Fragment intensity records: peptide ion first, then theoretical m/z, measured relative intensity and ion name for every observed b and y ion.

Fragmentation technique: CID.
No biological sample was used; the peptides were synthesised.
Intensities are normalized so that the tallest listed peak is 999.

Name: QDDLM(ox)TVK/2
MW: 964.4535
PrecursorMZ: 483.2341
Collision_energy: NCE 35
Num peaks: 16
147.113 248 y1+
244.093 108 b2+
246.181 153 y2+
304.178 26 y5++
347.229 969 y3+
359.120 30 b3+
361.691 101 y6++
419.205 11 y7++
472.204 39 b4+
494.264 999 y4+
607.348 206 y5+
619.239 14 b5+
720.287 15 b6+
722.375 342 y6+
819.355 57 b7+
837.402 72 y7+

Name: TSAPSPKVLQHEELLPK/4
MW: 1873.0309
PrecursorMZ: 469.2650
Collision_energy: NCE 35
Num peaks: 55
147.113 4 y1+
179.128 1 y3++
189.087 44 b2+
244.166 18 y2+
260.124 3 b3+
289.164 1 y7+++
300.192 1 y5++
331.850 1 y8+++
335.182 1 b7++
357.177 2 b4+
357.250 2 y3+
364.713 3 y6++
369.545 1 y9+++
382.880 7 b11+++
402.568 4 y10+++
425.895 14 b12+++
433.243 20 y7++
441.258 13 b9++
444.209 10 b5+
445.266 5 y11+++
468.909 1 b13+++
470.334 1 y4+
477.617 7 y12+++
497.272 4 y8++
505.287 3 b10++
506.603 22 b14+++
506.628 22 y13+++
538.979 250 y14+++
541.262 7 b6+
544.298 14 b15+++
553.814 5 y9++
562.658 999 y15+++
573.817 8 b11++
576.649 4 b16+++
591.668 491 y16+++
599.376 16 y5+
603.348 19 y10++
638.338 4 b12++
667.396 3 y11++
669.357 4 b7+
715.922 18 y12++
728.419 12 y6+
759.402 23 b14++
759.438 23 y13++
768.425 2 b8+
807.964 23 y14++
815.944 9 b15++
864.470 1 b16++
865.478 4 y7+
881.509 1 b9+
993.536 1 y8+
1009.568 1 b10+
1106.620 1 y9+
1146.627 1 b11+
1275.669 1 b12+

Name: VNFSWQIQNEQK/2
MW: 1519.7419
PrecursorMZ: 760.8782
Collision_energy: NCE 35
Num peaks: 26
214.119 14 b2+
275.171 85 y2+
361.187 134 b3+
380.203 1 y6++
404.214 118 y3+
444.233 6 y7++
448.219 100 b4+
518.257 727 y4+
537.272 70 y8++
580.788 16 y9++
634.298 167 b5+
646.315 999 y5+
654.323 299 y10++
711.344 141 y11++
759.400 1 y6+
762.357 4 b6+
875.441 390 b7+
887.458 785 y7+
1003.500 291 b8+
1073.537 522 y8+
1117.542 100 b9+
1160.569 461 y9+
1246.585 120 b10+
1307.638 188 y10+
1374.644 127 b11+
1421.681 5 y11+

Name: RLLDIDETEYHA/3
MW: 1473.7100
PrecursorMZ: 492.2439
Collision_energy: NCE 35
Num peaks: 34
192.142 1 b3++
195.592 1 y3++
227.114 62 y2+
249.655 12 b4++
260.114 36 y4++
270.192 46 b2+
306.197 101 b5++
310.637 388 y5++
363.711 307 b6++
375.159 246 y6++
383.277 191 b3+
390.177 999 y3+
428.232 882 b7++
432.672 398 y7++
478.756 876 b8++
498.303 946 b4+
519.220 856 y4+
543.277 720 b9++
603.270 10 y10++
611.388 971 b5+
620.267 802 y5+
624.809 110 b10++
659.812 4 y11++
693.338 609 b11++
726.414 526 b6+
749.310 237 y6+
855.457 202 b7+
864.337 77 y7+
956.505 29 b8+
977.421 3 y8+
1085.547 26 b9+
1092.448 1 y9+
1205.532 1 y10+
1248.611 61 b10+

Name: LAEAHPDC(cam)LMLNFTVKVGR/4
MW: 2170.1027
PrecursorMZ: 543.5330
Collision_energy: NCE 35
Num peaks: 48
166.108 1 y3++
175.119 6 y1+
185.128 57 b2+
230.156 3 y4++
232.140 4 y2+
310.164 3 b6++
314.171 10 b3+
330.214 5 y6++
331.209 9 y3+
345.210 6 y9+++
367.677 8 b7++
385.208 5 b4+
388.890 16 y10+++
403.748 11 y7++
426.585 6 y11+++
447.692 20 b8++
459.304 13 y4+
460.769 24 y8++
504.234 29 b9++
517.311 125 y9++
522.267 39 b5+
550.622 18 y14+++
558.372 13 y5+
569.755 15 b10++
582.832 72 y10++
596.308 65 y15+++
614.308 6 b16+++
619.320 2 b6+
626.297 7 b11++
639.374 29 y11++
647.330 2 b17+++
659.420 12 y6+
663.001 999 y17+++
666.338 12 b18+++
683.318 4 b12++
686.680 590 y18+++
719.389 28 y12++
734.347 3 b7+
806.488 4 y7+
825.429 94 y14++
856.910 1 b15++
894.377 11 b8+
920.531 6 y8+
920.958 6 b16++
929.477 2 y16++
1007.461 8 b9+
1138.502 3 b10+
1365.629 1 b12+

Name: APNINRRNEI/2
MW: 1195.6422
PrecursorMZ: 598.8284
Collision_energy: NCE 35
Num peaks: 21
169.097 1 b2+
261.145 3 y2+
283.140 26 b3+
344.198 2 y5++
375.187 8 y3+
396.224 31 b4+
401.220 24 y6++
411.738 162 b7++
457.762 53 y7++
468.760 157 b8++
514.783 58 y8++
531.289 63 y4+
533.281 999 b9++
563.310 61 y9++
666.368 42 b6+
687.390 15 y5+
801.433 12 y6+
822.469 22 b7+
914.517 4 y7+
936.512 4 b8+
1028.560 2 y8+